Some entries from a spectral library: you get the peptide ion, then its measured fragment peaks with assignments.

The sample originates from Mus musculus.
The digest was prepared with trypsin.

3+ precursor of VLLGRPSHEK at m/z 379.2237
102.055 18 Imm-E
110.071 32 Imm-H
120.081 11
127.087 11
129.102 91 y1-H2O+
130.086 37 y1-NH3+
136.076 14
143.118 11
147.113 53 y1+
155.081 7
169.096 10
173.131 7
175.119 36
183.112 8
185.091 7
185.165 100 a2+
187.108 14
199.180 13
213.160 17 b2+
240.133 8
249.098 15
258.144 26 y2-H2O+
260.195 11
266.124 28
276.155 12 y2+
288.201 8
301.186 13
303.211 13
310.685 19
321.175 9
324.682 15
327.211 9 internal LGR
343.188 13
344.171 29
361.198 65
370.208 12
371.235 13
375.206 7
389.202 12
398.209 11
405.715 15 y7++
416.297 11
430.229 11
453.247 10 y8-H2O++
455.260 11
462.256 81 y8++
515.327 8
518.798 44 y9++
542.366 15
545.255 19
546.284 18
559.356 16
597.297 7 y5+
620.361 11
630.396 25
648.359 21
657.393 26
658.326 12
659.369 9
761.436 9
777.400 15
795.407 10
810.416 11 y7+
890.473 7
Chance of being right: 0.99

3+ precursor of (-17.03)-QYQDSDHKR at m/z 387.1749
101.071 17 Imm-Q
102.055 6
107.049 4
110.072 18 Imm-H
115.087 9
120.081 10
129.102 14
130.086 3
131.118 4
136.076 68 Imm-Y
143.081 4
147.113 4
153.066 6
157.133 6
175.071 4
175.119 33 y1+
181.061 4
202.086 8
220.640 50 y3++
225.098 4
227.066 5
244.092 3 internal QD
247.107 100 a2+
258.145 4
261.156 4
266.160 3 internal HK
269.148 3 y4-H2O++
275.102 10 b2+
278.154 6 y4++
290.133 4
292.129 4 internal YQ
298.690 3
303.213 19 y2+
312.664 21 y5-H2O++
321.669 24 y5++
357.186 3
361.172 4
361.665 3
370.177 18 y6-H2O++
379.183 33 y6++
403.159 3 b3+
416.226 7
416.688 4
425.693 42
434.206 16 y7-H2O++
434.699 61 y7-NH3++
440.272 19 y3+
443.211 4 y7++
443.715 5
444.212 7
500.248 5
507.226 3
509.266 3
535.301 3
538.191 5
555.298 7 y4+
563.295 5
566.185 3
642.331 6 y5+
694.277 4
757.353 3 y6+
776.377 8
887.417 3
904.441 3
Chance of being right: 0.99